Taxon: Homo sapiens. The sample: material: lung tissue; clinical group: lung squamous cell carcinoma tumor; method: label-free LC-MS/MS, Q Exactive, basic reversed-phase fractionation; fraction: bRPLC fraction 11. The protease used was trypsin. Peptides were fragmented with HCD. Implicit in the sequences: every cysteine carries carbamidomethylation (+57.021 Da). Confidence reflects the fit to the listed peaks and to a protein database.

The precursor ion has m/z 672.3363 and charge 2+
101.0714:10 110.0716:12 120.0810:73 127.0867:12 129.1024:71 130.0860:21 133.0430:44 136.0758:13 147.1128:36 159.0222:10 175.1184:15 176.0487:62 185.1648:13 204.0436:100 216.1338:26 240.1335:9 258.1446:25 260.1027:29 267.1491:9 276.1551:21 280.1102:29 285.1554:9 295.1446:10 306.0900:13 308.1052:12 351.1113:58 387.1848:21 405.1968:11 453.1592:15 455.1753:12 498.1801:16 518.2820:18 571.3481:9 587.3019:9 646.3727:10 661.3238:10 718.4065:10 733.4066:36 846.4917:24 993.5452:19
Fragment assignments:
147.11,y1 +K
276.16,y2 +E
405.20,y3 +E
518.28,y4 +I
646.37,y5 +K
733.41,y6 +S
846.49,y7 +L
204.04,b1 +(+43.01)-C
351.11,b2 +F
498.18,b3 +F
129.10,y1-18
130.09,y1-17
258.14,y2-18
387.18,y3-18
176.05,a1
216.13,int(SK)
267.15,int(FF-28)
295.14,int(FF)
120.08,imm F
133.04,imm C(cam)
Match: (+43.01)-CFFLSKIEEK, probability 0.99
Modified residues: carbamylation on the N-terminus
Formula: C61H94N14O18S
Theoretical neutral mass: 1342.6591 Da
Mass error: -0.8 ppm
Explained intensity: 72%
Bonds covered: 9 of 9
Measured neutral mass: 1342.658 Da
Stretches of unproven order: none